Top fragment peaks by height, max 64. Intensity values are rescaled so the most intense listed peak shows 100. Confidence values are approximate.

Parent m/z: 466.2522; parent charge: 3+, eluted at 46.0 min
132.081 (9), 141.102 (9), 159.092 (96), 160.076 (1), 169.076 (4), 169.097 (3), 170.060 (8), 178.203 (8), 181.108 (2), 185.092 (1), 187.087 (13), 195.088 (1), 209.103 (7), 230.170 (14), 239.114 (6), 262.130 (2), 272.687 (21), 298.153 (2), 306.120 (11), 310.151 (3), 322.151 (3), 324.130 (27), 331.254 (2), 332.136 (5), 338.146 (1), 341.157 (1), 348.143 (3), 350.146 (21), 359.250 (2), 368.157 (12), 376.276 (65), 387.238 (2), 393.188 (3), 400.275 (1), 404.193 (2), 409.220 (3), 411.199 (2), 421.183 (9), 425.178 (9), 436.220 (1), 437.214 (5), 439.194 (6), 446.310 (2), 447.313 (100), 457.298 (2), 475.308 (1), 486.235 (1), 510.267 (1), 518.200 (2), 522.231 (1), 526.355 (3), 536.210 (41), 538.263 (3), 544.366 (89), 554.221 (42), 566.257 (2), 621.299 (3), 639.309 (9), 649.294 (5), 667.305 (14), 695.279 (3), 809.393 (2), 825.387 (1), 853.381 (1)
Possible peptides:
1. ETHADLWPAK(+229.16) 99%
PTMs: a TMT 6/10/11-plex tag on K10 | Elemental formula: C61[13C]4H98N15[15N]O18 | Monoisotopic mass: 1395.7350 Da | Mass error: -0.1 ppm | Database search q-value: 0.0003 | Protein match: Coatomer subunit beta' (Copb2, O55029) | Organism: Mus musculus | Neutral mass: 1395.735 Da | Residues the ladder does not order: E1-H3
Fragment matches:
* 141.102 = PA-CO internal
* 159.092 = immonium W
* 169.097 = PA internal
* 181.108 = HA-CO internal
* 209.103 = HA internal
* 230.170 = tag ion
* 239.114 = TH internal
* 272.687 = y3++
* 310.151 = THA internal
* 324.130 = HAD internal
* 350.146 = b3-H2O
* 359.250 = y1-NH3
* 368.157 = b3
* 376.276 = y1
* 411.199 = a4
* 421.183 = b4-H2O
* 425.178 = THAD internal
* 437.214 = HADL internal
* 439.194 = b4
* 447.313 = y2
* 486.235 = ADLW internal
* 526.355 = y3-H2O
* 536.210 = b5-H2O
* 544.366 = y3
* 554.221 = b5
* 639.309 = a6
* 649.294 = b6-H2O
* 667.305 = b6
* 825.387 = a7
* 853.381 = b7

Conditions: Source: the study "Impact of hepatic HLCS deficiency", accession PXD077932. Organism: Mus musculus. Sample conditions: run type: fraction series; material: liver; genotype: Hlcs floxed; time: 24 h fasted; tmt mix: eGFP-injected control and iCre-injected Hlcs liver knockout; fraction: 18. The protease used was trypsin. The instrument in this experiment was Orbitrap Fusion Lumos; ions were fragmented by HCD.